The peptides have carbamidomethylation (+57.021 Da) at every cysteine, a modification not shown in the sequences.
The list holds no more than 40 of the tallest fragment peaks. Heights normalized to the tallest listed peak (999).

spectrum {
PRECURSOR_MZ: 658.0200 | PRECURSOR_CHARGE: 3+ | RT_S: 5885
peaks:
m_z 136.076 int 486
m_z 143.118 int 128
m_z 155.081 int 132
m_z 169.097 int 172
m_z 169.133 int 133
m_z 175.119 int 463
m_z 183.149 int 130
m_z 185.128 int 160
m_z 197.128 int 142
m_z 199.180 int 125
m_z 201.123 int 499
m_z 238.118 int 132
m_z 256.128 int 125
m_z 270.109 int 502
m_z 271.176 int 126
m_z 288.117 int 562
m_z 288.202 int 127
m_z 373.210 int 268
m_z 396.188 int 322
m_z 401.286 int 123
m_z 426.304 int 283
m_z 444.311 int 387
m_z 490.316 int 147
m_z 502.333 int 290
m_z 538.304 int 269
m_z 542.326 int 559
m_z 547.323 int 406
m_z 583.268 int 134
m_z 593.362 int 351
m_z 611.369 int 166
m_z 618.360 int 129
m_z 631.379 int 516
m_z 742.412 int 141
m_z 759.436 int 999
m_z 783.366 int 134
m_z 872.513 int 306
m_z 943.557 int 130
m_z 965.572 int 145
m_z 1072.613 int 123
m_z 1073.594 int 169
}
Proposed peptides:
#1 SGIENVNSVEALQETLIR (prob. 0.99)
PTMs: none | Molecular formula: C83H142N24O31 | Calculated mass: 1971.0273 Da | Bond coverage: 9 of 17 | Protein's organism: Homo sapiens
Peak identities: y6 759.436, y5 631.379, y1 175.119, y7 872.513, y4 502.333, y6-17 742.412, b8-18 783.366, b6-17 583.268, y8 943.557, y2 288.202, y2-17 271.176, y3 401.286, y9 1072.613

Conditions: Origin (species): Homo sapiens. Recorded for this sample: material: cultured cells; fraction: HILIC fraction 9. The protein sample was treated with trypsin for digestion. The fragmentation method was HCD.